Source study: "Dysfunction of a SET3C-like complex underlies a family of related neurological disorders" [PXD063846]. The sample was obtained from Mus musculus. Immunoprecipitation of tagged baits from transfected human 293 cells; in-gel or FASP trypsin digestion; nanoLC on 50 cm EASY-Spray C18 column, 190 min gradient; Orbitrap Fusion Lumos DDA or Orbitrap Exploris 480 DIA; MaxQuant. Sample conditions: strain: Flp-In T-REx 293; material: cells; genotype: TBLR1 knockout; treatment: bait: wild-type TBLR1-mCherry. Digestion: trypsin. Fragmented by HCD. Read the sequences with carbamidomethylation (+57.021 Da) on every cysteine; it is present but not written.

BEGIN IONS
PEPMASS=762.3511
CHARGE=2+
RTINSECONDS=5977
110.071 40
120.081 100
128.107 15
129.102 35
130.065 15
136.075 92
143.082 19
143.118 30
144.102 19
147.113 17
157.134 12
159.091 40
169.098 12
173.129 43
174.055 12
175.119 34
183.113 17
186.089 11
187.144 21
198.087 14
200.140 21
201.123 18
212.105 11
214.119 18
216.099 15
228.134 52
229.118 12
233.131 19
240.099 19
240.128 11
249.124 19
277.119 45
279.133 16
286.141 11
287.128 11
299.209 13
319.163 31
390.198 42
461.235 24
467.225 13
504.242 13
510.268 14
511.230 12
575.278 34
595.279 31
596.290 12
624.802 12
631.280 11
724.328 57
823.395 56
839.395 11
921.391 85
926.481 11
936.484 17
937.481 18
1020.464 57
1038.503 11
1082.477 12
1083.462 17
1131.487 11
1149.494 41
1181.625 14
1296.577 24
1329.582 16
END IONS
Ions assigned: 120.081 = imm. F, 921.391 = y8, 1020.464 = y9, 228.134 = b3, 390.198 = y4, 1149.494 = y10, 159.091 = imm. W, 129.102 = y1-H2O, 575.278 = y6, 319.163 = y3, 1296.577 = y11, 461.235 = y5, 200.140 = a3, 147.113 = y1, 504.242 = b5, 1131.487 = y10-H2O
Peptide: GGIFEVCWNAAGDK
P(correct): 0.99
Monoisotopic mass: 1522.6875 Da
Precursor error: +0.1 ppm
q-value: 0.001
Precursor neutral mass: 1522.688 Da
Specificity: one end was not made by the enzyme
Order taken from the database: G1-I3, C7-W8, G12-D13